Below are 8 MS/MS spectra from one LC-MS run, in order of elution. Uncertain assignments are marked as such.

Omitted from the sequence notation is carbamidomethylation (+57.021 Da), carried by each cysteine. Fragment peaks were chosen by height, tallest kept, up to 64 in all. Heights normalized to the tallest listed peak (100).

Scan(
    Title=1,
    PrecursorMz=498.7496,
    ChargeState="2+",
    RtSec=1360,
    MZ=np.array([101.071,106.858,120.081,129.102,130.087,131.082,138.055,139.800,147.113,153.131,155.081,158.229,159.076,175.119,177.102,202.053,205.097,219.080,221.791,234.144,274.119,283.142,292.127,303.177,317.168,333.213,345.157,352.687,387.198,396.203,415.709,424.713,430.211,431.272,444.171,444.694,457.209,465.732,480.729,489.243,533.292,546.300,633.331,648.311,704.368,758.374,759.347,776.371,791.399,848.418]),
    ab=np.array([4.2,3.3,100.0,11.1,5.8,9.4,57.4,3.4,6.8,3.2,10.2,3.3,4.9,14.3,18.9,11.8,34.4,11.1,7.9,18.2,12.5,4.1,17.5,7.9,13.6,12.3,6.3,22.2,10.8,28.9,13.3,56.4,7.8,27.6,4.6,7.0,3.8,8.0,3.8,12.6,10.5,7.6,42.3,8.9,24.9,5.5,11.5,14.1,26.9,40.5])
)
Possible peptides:
- FGSASDKQR isolated at M+1 (confidence 99%)
PTMs: none
Precursor neutral mass: 995.485 Da (M+1 peak)
Assigned peaks: 101.071 (imm Q) | 120.081 (imm F) | 131.082 (SA-CO internal) | 159.076 (SA internal) | 175.119 (y1) | 177.102 (a2) | 205.097 (b2) | 274.119 (b3-H2O) | 292.127 (b3) | 303.177 (y2) | 317.168 (y5²⁺) | 345.157 (b4-H2O) | 352.687 (y6²⁺) | 387.198 (y7-H2O²⁺) | 396.203 (y7²⁺) | 415.709 (y8-H2O²⁺) | 424.713 (y8²⁺) | 431.272 (y3) | 489.243 (prec-H2O²⁺) | 546.300 (y4) | 633.331 (y5) | 704.368 (y6) | 791.399 (y7) | 848.418 (y8)

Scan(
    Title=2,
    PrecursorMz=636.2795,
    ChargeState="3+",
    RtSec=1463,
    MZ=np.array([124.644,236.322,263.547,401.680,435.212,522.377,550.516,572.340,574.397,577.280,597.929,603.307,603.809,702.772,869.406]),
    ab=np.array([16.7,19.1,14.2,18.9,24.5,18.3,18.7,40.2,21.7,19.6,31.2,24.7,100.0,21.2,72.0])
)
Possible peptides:
- VSSSEQNSAM(ox)PEGGASHSK isolated at M+1 (confidence 60%)
Precursor neutral mass: 1905.817 Da (M+1 peak)
Assigned peaks: 435.212 (y9²⁺) | 869.406 (y9)

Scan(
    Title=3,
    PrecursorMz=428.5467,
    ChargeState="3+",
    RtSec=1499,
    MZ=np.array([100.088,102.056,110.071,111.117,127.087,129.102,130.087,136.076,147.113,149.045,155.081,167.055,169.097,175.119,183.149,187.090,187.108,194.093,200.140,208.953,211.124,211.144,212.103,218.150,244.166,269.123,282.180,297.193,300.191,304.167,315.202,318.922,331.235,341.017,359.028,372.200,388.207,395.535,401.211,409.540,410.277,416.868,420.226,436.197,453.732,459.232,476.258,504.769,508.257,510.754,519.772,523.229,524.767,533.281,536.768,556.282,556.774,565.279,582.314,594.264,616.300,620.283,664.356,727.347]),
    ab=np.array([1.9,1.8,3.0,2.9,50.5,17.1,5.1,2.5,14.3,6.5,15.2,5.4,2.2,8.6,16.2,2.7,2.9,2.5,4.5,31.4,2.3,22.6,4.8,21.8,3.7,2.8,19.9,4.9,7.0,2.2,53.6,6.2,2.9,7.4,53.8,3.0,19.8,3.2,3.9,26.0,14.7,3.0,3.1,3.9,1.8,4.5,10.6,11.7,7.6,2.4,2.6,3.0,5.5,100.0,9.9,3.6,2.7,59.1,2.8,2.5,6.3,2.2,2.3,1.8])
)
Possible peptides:
- GPGGPR(me2)GGPSGGM(ox)R (confidence 85%)
PTMs: dimethylation on R6 and oxidation on M13
Precursor neutral mass: 1282.618 Da
Assigned peaks: 127.087 (a2) | 155.081 (b2) | 175.119 (y1) | 194.093 (b3-H2O) | 212.103 (b3) | 269.123 (b4) | 304.167 (b7²⁺) | 372.200 (b9-H2O²⁺) | 409.540 (y13³⁺) | 436.197 (y4) | 459.232 (y5-CH4SO) | 476.258 (y10-CH4SO²⁺) | 504.769 (y11-CH4SO²⁺) | 508.257 (y10²⁺) | 523.229 (y5) | 533.281 (b6-NH3) | 536.768 (y11²⁺) | 556.282 (y12-H2O²⁺) | 556.774 (y12-NH3²⁺) | 565.279 (y12²⁺) | 620.283 (y6) | 664.356 (b8)

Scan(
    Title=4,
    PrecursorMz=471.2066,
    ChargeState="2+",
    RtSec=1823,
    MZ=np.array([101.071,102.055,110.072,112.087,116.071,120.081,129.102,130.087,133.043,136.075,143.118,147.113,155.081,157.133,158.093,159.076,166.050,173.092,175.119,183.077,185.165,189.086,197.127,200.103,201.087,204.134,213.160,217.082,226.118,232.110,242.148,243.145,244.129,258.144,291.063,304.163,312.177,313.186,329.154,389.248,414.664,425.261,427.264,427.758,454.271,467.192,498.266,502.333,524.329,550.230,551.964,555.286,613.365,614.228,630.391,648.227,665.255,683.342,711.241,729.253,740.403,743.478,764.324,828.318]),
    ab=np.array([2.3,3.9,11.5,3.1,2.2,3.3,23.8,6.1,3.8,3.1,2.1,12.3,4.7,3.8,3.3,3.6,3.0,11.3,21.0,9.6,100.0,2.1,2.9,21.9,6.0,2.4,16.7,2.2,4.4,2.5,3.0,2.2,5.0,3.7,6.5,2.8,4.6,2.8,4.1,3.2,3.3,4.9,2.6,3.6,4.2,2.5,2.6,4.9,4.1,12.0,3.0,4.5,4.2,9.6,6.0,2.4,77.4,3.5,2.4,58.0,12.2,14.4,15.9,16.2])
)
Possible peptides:
- LVDM(ox)M(diox)ER (confidence 90%)
PTMs: oxidation on M4 and dioxidation on M5
Precursor neutral mass: 940.399 Da
Assigned peaks: 102.055 (imm E) | 112.087 (imm R-NH3) | 158.093 (y1-NH3) | 175.119 (y1) | 185.165 (a2) | 213.160 (b2) | 304.163 (y2) | 414.664 (y6²⁺) | 467.192 (y3) | 550.230 (y4-CH4SO) | 614.228 (y4) | 665.255 (y5-CH4SO) | 711.241 (y5-H2O) | 729.253 (y5) | 764.324 (y6-CH4SO) | 828.318 (y6)

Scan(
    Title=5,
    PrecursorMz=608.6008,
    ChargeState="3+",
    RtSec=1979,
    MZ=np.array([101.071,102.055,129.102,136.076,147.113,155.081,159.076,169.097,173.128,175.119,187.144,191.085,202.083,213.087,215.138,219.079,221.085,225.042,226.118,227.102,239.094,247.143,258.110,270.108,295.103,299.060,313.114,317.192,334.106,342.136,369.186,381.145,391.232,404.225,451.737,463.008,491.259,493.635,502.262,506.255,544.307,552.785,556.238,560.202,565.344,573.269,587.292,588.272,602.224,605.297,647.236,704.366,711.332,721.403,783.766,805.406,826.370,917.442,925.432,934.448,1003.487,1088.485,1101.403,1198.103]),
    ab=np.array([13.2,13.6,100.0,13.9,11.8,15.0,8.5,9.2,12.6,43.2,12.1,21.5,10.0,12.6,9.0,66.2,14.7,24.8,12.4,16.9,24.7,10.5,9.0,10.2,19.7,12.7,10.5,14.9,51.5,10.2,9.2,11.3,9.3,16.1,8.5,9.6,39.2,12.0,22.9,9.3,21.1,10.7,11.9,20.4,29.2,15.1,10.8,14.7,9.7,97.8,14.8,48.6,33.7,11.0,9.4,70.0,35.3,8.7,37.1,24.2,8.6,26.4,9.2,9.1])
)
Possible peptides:
- M(ox)ADPESNQETVNSSAAR isolated at M+1 (confidence 99%)
PTMs: oxidation on M1
Precursor neutral mass: 1822.781 Da (M+1 peak)
Assigned peaks: 101.071 (imm Q) | 102.055 (imm E) | 155.081 (b2-CH4SO) | 159.076 (SA internal) | 175.119 (y1) | 191.085 (a2) | 202.083 (SN internal) | 213.087 (DP internal) | 219.079 (b2) | 227.102 (PE internal) | 258.110 (QE internal) | 270.108 (b3-CH4SO) | 317.192 (y3) | 334.106 (b3) | 404.225 (y4) | 491.259 (y5) | 556.238 (PESNQ internal) | 560.202 (b5) | 587.292 (y6-H2O) | 588.272 (y6-NH3) | 605.297 (y6) | 647.236 (b6) | 704.366 (y7) | 805.406 (y8) | 917.442 (y9-NH3) | 934.448 (y9) | 1101.403 (b10-H2O)

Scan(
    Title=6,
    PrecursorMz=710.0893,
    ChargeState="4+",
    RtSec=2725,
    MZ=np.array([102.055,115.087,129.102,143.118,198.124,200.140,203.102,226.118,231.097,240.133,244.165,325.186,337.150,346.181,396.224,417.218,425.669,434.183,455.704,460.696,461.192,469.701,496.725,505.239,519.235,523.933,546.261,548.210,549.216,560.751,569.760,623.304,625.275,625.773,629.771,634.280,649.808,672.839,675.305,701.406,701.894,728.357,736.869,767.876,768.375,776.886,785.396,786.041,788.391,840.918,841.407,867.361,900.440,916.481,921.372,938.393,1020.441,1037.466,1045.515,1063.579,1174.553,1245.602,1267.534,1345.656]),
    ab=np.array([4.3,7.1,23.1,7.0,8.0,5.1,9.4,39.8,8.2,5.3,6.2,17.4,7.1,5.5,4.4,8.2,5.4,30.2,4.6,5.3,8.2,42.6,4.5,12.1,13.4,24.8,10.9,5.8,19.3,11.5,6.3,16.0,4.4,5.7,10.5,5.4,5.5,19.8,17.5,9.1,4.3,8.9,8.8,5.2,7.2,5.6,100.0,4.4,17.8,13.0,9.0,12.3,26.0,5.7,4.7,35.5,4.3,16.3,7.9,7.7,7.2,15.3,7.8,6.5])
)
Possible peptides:
- KGHEENGDAVTEPQVAEEKIEEANGR isolated at M+1 (confidence 99%)
PTMs: none
Precursor neutral mass: 2836.328 Da (M+1 peak)
Assigned peaks: 102.055 (imm E) | 198.124 (PQ-CO internal) | 203.102 (TE-CO internal) | 226.118 (PQ internal) | 231.097 (TE internal) | 325.186 (PQV internal) | 346.181 (y3) | 396.224 (PQVA internal) | 417.218 (y4) | 425.669 (b8-NH3²⁺) | 434.183 (b8²⁺) | 460.696 (b9-H2O²⁺) | 461.192 (b9-NH3²⁺) | 469.701 (b9²⁺) | 519.235 (b10²⁺) | 523.933 (y14³⁺) | 546.261 (y5) | 560.751 (b11-H2O²⁺) | 569.760 (b11²⁺) | 623.304 (y11²⁺) | 625.275 (b12-H2O²⁺) | 625.773 (b12-NH3²⁺) | 634.280 (b12²⁺) | 672.839 (y12²⁺) | 675.305 (y6) | 728.357 (y13-NH3²⁺) | 736.869 (y13²⁺) | 776.886 (y14-NH3²⁺) | 785.396 (y14²⁺) | 788.391 (y7) | 840.918 (y15-H2O²⁺) | 841.407 (y15-NH3²⁺) | 867.361 (b8) | 900.440 (y16²⁺) | 916.481 (y8) | 921.372 (b9-NH3) | 938.393 (b9) | 1020.441 (b10-NH3) | 1037.466 (b10) | 1045.515 (y9) | 1174.553 (y10) | 1245.602 (y11)

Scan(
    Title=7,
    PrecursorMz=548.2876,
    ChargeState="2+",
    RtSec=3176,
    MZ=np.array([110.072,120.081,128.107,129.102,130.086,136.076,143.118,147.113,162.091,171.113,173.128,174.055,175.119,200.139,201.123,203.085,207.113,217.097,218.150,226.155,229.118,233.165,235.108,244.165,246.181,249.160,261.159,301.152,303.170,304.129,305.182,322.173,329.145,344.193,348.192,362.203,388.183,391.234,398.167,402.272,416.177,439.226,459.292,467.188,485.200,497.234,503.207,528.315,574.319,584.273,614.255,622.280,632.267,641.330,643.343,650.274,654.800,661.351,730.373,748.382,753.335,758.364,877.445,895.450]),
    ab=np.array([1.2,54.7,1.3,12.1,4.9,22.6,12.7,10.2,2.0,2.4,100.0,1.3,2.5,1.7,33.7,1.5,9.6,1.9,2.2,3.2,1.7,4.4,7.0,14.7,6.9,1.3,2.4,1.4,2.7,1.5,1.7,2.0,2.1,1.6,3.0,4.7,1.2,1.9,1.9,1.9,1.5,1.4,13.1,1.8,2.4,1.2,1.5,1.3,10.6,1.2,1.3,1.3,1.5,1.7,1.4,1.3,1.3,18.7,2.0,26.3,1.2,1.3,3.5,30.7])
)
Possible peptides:
- SLFSSN(deam)GGVVK (confidence 99%)
PTMs: deamidation on N6
Precursor neutral mass: 1094.561 Da
Assigned peaks: 120.081 (imm F) | 129.102 (y1-H2O) | 130.086 (y1-NH3) | 147.113 (y1) | 173.128 (a2) | 201.123 (b2) | 207.113 (FS-CO internal) | 217.097 (FS-H2O internal) | 233.165 (LF-CO internal) | 235.108 (FS internal) | 246.181 (y2) | 261.159 (LF internal) | 322.173 (y7-H2O²⁺) | 329.145 (N(deam)GGV internal) | 348.192 (b3) | 402.272 (y4) | 439.226 (y9-H2O²⁺) | 459.292 (y5) | 574.319 (y6) | 643.343 (y7-H2O) | 661.351 (y7) | 730.373 (y8-H2O) | 748.382 (y8) | 877.445 (y9-H2O) | 895.450 (y9)

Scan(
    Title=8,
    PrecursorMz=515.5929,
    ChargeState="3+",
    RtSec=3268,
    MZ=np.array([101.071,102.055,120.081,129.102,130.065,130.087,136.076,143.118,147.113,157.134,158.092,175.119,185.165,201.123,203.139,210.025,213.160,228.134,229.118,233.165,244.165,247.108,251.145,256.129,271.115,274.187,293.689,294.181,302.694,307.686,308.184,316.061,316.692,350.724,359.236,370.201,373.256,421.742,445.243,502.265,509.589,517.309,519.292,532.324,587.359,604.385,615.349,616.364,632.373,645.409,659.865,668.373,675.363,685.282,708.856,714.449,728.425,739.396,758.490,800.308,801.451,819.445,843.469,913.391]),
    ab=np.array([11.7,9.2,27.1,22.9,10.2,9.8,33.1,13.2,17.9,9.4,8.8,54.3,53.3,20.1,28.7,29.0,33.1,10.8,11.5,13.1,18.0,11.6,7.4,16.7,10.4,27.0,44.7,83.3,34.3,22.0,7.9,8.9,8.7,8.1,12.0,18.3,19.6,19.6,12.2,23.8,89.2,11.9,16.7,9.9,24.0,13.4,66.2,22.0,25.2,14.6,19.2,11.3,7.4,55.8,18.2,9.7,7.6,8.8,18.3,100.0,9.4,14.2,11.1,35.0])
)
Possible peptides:
- GAVVEKYLLEKSR plus an iron(III) ion in place of three protons (+52.911 Da), site not determined (confidence 90%)
Precursor neutral mass: 1543.757 Da
Assigned peaks: 101.071 (a2) | 102.055 (imm E) | 136.076 (imm Y) | 158.092 (y1-NH3) | 175.119 (y1) | 228.134 (b3) | 251.145 (y4-H2O²⁺) | 307.686 (y5-H2O²⁺) | 316.692 (y5²⁺) | 502.265 (y4-NH3) | 509.589 (prec-H2O³⁺) | 519.292 (y4) | 615.349 (y5-NH3) | 632.373 (y5) | 708.856 (y11²⁺) | 728.425 (y6-NH3) | 800.308 (b7) | 913.391 (b8)

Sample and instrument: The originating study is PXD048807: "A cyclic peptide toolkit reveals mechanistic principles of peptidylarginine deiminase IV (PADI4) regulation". Organism(s): Mus musculus. The sample: strain: E14 mouse embryonic stem cells; material: cell lysate; genotype: stable expression of human PADI4; extract: cyclic peptide pull-down. The proteins were cleaved with trypsin. Peptides were fragmented with HCD and the spectra were recorded on Q Exactive.